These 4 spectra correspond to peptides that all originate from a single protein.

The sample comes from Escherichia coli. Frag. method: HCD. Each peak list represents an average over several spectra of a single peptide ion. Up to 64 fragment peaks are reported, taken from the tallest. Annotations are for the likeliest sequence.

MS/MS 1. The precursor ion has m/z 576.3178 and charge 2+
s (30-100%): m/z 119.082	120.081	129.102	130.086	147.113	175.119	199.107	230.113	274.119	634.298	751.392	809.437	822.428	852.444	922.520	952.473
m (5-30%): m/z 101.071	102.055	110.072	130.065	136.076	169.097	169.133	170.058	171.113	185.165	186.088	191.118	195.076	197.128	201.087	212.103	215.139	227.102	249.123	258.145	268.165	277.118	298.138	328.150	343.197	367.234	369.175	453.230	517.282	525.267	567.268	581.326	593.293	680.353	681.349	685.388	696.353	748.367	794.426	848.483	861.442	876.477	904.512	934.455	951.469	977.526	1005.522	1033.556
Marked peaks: y(1) +K (147.11); y(2) +E(na) (298.14); y(3) +A (369.18); y(5) +VI (581.33); y(6) +D (696.35); y(7) +I (809.44); y(8) +L (922.52); b(2) +TQ (230.11); b(3) +L (343.20); b(9) (1005.52); y(1)-H2O (129.10); y(1)-NH3 (130.09); y(8)-H2O (904.51); y(9)-NH3 (1033.56); y(9)-NH3++ (517.28); b(2)-H2O (212.10); a(9) (977.53); imm. Q (101.07)
Plausible peptides:
- TQLIDVIAEK with a sodium ion in place of a proton (+21.982 Da) (unlocalised) [0.99]

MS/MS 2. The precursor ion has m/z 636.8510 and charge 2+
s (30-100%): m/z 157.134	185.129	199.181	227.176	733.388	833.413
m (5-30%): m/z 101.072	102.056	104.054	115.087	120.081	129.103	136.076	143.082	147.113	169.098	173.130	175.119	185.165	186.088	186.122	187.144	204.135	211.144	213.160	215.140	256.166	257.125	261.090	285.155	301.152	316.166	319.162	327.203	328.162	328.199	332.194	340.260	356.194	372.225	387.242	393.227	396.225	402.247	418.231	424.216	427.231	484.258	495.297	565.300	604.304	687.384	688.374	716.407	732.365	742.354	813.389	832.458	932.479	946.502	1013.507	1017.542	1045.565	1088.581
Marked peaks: y(1) +K (147.11); y(2) +G (204.14); y(3) +S(fo) (319.16); y(4) +V (418.23); y(5) +F (565.30); y(7) +PA (733.39); y(8) +V (832.46); y(9) +N (946.50); y(10) +A (1017.54); y(11) +A (1088.58); b(2) +IA (185.13); b(3) +A (256.17); b(4) +A (327.20); y(1)-H2O (129.10); y(2)-H2O (186.12); y(3)-H2O (301.15); b(5)-NH3 (424.22); a(2) (157.13); internal-AAN (257.13); internal-ANV (285.16); internal-PAF (316.17); internal-AAAN (328.16); internal-AANV (356.19); imm. F (120.08)
Plausible peptides:
- IAAANVPAFVS(fo)GK [0.99]

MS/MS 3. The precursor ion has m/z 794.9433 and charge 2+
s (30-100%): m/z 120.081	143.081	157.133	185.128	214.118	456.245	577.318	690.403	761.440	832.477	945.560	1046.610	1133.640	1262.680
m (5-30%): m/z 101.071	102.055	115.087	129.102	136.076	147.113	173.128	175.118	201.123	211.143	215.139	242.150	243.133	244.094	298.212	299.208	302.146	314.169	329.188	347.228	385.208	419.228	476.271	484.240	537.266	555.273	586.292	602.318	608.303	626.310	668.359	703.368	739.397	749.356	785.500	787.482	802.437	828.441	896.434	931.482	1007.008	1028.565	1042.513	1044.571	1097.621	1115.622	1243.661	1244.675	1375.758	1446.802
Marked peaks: y(1) +K (147.11); y(3) +SL (347.23); y(4) +E (476.27); y(5) +T (577.32); y(6) +I (690.40); y(7) +A (761.44); y(8) +A (832.48); y(9) +L (945.56); y(10) +T (1046.61); y(11) +S (1133.64); y(12) +E (1262.68); y(13) +L (1375.76); y(14) +A (1446.80); b(1) +(pam)-A (143.08); b(2) +A (214.12); b(4) +LE (456.25); b(8) (828.44); y(1)-H2O (129.10); y(11)-H2O (1115.62); y(12)-H2O (1244.68); b(6)-H2O (626.31); b(7)-H2O (739.40); a(1) (115.09); a(3) (299.21); internal-AL-CO (157.13); internal-SL-CO (173.13); internal-AL (185.13); internal-SL (201.12); internal-TL (215.14); internal-LE (243.13); internal-ALE (314.17); imm. E (102.06)
Plausible peptides:
- (pam)-AALESTLAAITESLK [0.99]

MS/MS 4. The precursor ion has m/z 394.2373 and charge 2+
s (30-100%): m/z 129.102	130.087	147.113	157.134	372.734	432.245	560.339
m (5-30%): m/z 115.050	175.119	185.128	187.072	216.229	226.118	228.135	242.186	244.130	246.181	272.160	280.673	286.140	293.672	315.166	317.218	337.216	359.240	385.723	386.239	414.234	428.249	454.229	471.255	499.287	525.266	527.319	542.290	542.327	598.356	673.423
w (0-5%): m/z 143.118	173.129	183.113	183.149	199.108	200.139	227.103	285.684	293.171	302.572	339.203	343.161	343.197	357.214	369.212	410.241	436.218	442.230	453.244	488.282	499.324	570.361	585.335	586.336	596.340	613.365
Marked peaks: y(1) +K (147.11); y(2) +V (246.18); y(3) +A (317.22); y(4) +D (432.25); y(5) +K (560.34); y(5)++ (280.67); y(6) +L (673.42); y(6)++ (337.22); b(1) +(carb)-A (115.05); b(2) +L (228.14); b(4) +KD (471.26); b(5) +A (542.29); y(1)-H2O (129.10); y(1)-NH3 (130.09); y(4)-H2O (414.23); y(5)-H2O (542.33); y(5)-NH3++ (272.16); b(3)-NH3 (339.20); b(4)-H2O (453.24); b(4)-NH3 (454.23); b(5)-NH3 (525.27); a(2) (200.14); p-NH3++ (385.72); internal-DA (187.07); internal-LK (242.19); internal-KD (244.13); internal-DAV (286.14); internal-KDA (315.17); internal-LKD (357.21); internal-LKDA (428.25)
Plausible peptides:
- (carb)-ALKDAVK [0.99]

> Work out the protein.
DNA-binding protein HU-alpha (hupA, P0ACF0).

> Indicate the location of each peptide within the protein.
TQLIDVIAEK (4-13), AALESTLAAITESLK (23-37), IAAANVPAFVSGK (71-83), ALKDAVK (84-90).

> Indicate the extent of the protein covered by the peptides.
Coverage 50% (45/90 residues).